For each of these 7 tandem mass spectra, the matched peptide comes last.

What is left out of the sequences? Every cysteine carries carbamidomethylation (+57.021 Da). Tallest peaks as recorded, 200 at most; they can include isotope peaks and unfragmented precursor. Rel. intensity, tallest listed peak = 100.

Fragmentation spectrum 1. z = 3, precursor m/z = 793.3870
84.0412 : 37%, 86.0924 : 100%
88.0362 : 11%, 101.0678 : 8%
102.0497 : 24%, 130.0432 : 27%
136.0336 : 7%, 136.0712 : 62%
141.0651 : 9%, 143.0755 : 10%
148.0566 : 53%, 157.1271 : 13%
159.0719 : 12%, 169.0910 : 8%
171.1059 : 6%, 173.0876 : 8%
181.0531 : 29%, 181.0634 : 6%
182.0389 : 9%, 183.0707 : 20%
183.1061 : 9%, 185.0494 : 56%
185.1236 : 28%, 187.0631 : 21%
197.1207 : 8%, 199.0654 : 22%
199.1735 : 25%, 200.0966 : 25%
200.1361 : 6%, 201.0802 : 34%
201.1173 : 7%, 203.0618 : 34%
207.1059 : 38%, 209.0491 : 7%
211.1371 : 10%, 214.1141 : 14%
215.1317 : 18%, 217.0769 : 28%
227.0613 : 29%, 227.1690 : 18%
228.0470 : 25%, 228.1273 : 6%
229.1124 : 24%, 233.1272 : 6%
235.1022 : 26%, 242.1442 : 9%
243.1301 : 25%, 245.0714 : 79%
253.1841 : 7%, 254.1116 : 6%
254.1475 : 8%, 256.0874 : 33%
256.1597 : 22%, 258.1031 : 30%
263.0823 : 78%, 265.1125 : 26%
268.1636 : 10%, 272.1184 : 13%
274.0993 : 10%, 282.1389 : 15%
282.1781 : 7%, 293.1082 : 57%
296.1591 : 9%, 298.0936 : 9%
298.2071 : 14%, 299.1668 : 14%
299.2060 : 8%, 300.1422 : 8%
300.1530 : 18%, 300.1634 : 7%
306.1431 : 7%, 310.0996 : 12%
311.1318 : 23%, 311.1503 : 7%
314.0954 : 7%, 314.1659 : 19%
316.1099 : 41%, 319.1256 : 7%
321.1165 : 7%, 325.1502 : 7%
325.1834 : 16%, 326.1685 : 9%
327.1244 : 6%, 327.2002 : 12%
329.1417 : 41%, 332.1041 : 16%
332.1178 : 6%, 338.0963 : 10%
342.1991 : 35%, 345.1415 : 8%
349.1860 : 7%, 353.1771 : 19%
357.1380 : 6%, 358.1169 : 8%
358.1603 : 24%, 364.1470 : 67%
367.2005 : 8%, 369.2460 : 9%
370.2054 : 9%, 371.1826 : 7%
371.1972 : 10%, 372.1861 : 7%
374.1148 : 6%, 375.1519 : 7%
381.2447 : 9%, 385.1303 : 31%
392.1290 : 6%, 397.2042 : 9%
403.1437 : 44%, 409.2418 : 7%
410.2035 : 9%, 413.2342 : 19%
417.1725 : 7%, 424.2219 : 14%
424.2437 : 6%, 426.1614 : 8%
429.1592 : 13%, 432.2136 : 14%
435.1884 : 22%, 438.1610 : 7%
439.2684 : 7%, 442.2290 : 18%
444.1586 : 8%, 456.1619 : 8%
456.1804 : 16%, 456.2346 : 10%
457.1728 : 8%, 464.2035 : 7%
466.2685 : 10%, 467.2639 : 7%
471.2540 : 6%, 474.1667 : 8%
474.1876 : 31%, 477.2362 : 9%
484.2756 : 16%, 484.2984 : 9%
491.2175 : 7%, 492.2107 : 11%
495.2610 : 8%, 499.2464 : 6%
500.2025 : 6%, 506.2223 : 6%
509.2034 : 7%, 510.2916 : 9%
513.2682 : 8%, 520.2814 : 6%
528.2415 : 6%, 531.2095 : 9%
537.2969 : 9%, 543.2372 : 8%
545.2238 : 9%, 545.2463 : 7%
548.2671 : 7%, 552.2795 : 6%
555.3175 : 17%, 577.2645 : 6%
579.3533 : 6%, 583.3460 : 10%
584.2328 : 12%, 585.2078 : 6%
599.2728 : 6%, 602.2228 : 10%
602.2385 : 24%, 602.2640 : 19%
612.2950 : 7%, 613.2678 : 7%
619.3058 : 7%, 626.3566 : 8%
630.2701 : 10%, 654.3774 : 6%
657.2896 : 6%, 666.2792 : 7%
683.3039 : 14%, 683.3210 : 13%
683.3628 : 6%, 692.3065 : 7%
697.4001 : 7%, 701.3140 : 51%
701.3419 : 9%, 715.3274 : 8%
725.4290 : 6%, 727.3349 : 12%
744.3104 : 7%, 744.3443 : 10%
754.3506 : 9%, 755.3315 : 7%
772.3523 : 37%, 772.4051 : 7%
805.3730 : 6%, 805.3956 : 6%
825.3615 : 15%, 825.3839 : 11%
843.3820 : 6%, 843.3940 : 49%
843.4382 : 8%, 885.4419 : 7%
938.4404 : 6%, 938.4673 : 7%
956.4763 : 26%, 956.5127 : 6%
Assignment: ASDEAQVAALLDAAAYEALLEDE, good
Calculated mass: 2377.1173 Da
Mass error: +9.2 ppm
Neutral mass: 2377.139 Da
Assigned peaks: 263.08 y2, 392.13 y3, 274.10 b3, 403.14 b4, 474.19 b5, 602.24 b6, 701.31 b7, 772.35 b8, 843.39 b9, 956.48 b10, 374.11 y3-H2O, 141.07 b2-H2O, 385.13 b4-H2O, 456.18 b5-H2O, 584.23 b6-H2O, 585.21 b6-NH3, 683.30 b7-H2O, 754.35 b8-H2O, 755.33 b8-NH3, 825.38 b9-H2O, 938.47 b10-H2O, 375.15 a4

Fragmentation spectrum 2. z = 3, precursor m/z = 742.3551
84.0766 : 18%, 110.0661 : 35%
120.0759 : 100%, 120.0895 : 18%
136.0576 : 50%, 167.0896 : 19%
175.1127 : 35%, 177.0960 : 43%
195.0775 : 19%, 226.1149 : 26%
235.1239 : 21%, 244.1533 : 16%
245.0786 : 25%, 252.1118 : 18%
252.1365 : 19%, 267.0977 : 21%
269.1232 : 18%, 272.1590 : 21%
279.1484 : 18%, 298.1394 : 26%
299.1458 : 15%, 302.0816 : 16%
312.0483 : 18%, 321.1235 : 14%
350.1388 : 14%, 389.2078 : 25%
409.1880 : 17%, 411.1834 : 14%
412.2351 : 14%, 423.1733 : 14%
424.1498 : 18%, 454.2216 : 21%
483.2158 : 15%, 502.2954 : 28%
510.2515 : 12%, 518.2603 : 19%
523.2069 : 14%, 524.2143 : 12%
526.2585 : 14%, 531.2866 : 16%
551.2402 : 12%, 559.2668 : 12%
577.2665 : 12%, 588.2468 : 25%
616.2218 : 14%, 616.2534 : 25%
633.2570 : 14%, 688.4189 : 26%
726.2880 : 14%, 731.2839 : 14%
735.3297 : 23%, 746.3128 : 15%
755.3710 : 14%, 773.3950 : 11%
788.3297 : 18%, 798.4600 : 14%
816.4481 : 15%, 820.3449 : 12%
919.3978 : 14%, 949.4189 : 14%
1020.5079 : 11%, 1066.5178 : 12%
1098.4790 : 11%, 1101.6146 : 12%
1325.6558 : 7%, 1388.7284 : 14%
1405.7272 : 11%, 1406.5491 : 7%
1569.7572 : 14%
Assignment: GFFGCNHFVQTNQWLVDR, good
Calculated mass: 2224.0272 Da
Mass error: +7.3 ppm
Neutral mass: 2224.043 Da
Assigned peaks: 389.21 y3, 502.30 y4, 816.45 y6, 1405.73 y11, 409.19 b4

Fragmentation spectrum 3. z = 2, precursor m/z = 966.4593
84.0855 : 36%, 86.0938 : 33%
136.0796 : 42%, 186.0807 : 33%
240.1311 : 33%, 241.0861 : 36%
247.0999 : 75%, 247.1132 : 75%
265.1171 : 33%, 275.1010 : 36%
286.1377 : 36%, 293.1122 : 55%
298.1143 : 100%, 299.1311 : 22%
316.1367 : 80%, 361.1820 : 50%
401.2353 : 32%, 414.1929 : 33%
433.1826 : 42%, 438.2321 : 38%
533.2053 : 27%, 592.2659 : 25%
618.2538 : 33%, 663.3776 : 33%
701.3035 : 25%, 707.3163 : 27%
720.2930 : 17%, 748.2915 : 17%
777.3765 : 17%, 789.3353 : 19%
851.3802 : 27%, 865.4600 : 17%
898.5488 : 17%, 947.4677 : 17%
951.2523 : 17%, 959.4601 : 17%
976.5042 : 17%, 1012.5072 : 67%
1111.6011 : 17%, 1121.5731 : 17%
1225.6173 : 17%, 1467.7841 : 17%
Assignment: EYEEGVNVFMATASGTVK, good
Calculated mass: 1930.8982 Da
Mass error: +3.0 ppm
Neutral mass: 1930.904 Da
Assigned peaks: 663.38 y7, 865.46 y9, 1012.51 y10, 1111.60 y11, 1225.62 y12, 293.11 b2, 275.10 b2-H2O, 265.12 a2

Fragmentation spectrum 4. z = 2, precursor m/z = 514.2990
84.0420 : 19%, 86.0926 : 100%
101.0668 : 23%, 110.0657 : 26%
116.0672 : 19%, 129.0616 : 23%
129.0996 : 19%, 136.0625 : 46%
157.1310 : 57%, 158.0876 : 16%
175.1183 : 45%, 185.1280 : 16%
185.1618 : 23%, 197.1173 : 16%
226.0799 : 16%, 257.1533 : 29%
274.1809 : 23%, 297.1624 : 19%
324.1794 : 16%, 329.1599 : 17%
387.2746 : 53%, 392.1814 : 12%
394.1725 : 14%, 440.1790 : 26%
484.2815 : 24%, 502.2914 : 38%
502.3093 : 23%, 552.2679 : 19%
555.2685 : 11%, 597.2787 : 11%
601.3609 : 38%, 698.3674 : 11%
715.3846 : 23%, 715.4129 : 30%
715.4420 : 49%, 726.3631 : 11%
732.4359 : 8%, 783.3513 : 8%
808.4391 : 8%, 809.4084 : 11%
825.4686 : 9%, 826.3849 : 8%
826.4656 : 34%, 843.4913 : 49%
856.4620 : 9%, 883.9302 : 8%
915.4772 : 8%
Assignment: ALQNVDLVR, firm
Calculated mass: 1026.5822 Da
Mass error: +1.2 ppm
Neutral mass: 1026.583 Da
Assigned peaks: 175.12 y1, 387.27 y3, 502.29 y4, 601.36 y5, 715.41 y6, 185.13 b2, 484.28 y4-H2O, 698.37 y6-NH3, 825.47 y7-H2O, 157.13 a2

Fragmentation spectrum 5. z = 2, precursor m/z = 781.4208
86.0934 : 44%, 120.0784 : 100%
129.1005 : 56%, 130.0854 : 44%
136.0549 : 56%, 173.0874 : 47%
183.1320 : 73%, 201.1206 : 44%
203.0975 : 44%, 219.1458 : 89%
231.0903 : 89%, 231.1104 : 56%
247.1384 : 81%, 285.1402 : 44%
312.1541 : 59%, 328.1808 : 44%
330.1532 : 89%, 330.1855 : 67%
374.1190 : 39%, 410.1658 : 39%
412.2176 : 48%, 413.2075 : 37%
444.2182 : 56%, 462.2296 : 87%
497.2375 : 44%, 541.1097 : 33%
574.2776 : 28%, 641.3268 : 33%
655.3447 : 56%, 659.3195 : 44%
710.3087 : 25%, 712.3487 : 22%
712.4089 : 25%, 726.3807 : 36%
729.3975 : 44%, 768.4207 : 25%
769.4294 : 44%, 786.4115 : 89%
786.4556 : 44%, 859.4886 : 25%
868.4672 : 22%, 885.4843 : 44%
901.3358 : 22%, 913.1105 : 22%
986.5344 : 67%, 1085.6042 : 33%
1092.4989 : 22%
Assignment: VFTEVTVGGPLSNNK, good
Calculated mass: 1560.8148 Da
Mass error: +7.9 ppm
Neutral mass: 1560.827 Da
Assigned peaks: 462.23 y4, 729.40 y7, 786.41 y8, 885.48 y9, 986.53 y10, 1085.60 y11, 130.09 y1-NH3, 444.22 y4-H2O, 655.34 y6-NH3, 868.47 y9-NH3, 330.19 b3-H2O, 219.15 a2, 120.08 F immonium

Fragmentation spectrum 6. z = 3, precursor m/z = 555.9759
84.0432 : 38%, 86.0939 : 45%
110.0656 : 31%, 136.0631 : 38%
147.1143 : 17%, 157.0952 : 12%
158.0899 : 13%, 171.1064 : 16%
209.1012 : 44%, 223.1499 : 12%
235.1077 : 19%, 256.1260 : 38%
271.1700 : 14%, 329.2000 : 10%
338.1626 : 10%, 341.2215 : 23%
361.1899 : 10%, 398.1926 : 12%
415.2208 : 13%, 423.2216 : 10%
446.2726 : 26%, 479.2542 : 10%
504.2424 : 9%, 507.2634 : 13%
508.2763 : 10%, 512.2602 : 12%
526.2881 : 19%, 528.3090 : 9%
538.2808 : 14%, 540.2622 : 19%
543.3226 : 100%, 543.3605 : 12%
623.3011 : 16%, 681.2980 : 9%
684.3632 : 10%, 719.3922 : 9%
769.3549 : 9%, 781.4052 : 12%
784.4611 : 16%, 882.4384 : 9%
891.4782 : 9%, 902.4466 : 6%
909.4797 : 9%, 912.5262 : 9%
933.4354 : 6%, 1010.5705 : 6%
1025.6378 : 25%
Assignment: TPSFAHLQQIPSAIR, good
Calculated mass: 1664.8998 Da
Mass error: +3.6 ppm
Neutral mass: 1664.906 Da
Assigned peaks: 446.27 y4, 543.32 y5, 784.46 y7, 912.53 y8, 504.24 b5, 882.44 b8, 158.09 y1-NH3, 271.17 y2-NH3, 526.29 y5-NH3, 623.30 b6-H2O, 256.13 int(PSA), 507.26 int(HLQQ), 84.04 Q-NH3 immonium, 86.09 L/I immonium

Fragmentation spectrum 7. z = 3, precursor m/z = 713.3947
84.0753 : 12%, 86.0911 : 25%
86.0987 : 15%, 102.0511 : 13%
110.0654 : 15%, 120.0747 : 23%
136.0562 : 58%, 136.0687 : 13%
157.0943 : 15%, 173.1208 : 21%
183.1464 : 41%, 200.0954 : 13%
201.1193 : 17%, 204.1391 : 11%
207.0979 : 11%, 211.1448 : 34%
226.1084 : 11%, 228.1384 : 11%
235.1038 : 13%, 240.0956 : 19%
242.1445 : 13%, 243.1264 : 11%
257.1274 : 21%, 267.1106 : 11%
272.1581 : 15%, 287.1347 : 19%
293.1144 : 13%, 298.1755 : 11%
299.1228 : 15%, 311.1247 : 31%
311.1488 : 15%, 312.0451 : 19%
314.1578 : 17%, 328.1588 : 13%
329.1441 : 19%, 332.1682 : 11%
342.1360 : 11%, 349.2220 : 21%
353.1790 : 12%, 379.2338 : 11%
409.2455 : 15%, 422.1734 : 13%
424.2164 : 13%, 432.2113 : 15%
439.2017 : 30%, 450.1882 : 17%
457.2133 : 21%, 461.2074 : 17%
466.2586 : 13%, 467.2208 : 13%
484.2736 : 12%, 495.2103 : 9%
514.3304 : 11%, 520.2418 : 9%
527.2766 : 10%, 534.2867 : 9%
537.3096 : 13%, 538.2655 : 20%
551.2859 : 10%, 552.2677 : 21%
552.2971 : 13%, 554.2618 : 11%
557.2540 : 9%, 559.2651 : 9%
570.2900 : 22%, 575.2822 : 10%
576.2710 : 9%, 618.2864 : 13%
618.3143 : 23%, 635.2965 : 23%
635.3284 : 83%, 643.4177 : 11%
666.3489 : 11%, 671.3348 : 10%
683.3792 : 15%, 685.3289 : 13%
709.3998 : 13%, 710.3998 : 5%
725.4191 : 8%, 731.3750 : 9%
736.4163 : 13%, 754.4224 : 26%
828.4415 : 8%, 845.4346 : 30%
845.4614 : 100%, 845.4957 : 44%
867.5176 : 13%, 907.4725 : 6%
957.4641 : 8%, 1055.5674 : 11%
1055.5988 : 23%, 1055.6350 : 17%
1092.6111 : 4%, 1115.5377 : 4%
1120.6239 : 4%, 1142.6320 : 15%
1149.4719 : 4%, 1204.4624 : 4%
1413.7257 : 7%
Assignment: EAQQLLALESPLPLPAYER, firm
Calculated mass: 2137.1419 Da
Mass error: +9.5 ppm
Neutral mass: 2137.162 Da
Assigned peaks: 467.22 y3, 538.27 y4, 635.33 y5, 845.46 y7, 1055.60 y9, 1142.63 y10, 329.14 b3, 457.21 b4, 570.29 b5, 683.38 b6, 754.42 b7, 867.52 b8, 287.13 y2-NH3, 618.29 y5-NH3, 731.38 y6-NH3, 828.44 y7-NH3, 439.20 b4-H2O, 666.35 b6-NH3, 736.42 b7-H2O, 461.21 int(PAYE), 86.10 L/I immonium

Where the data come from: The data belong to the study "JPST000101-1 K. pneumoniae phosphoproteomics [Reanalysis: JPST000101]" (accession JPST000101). The sample comes from Klebsiella pneumoniae. The proteins were cleaved with trypsin. What were the spectra measured on? TripleTOF 5600.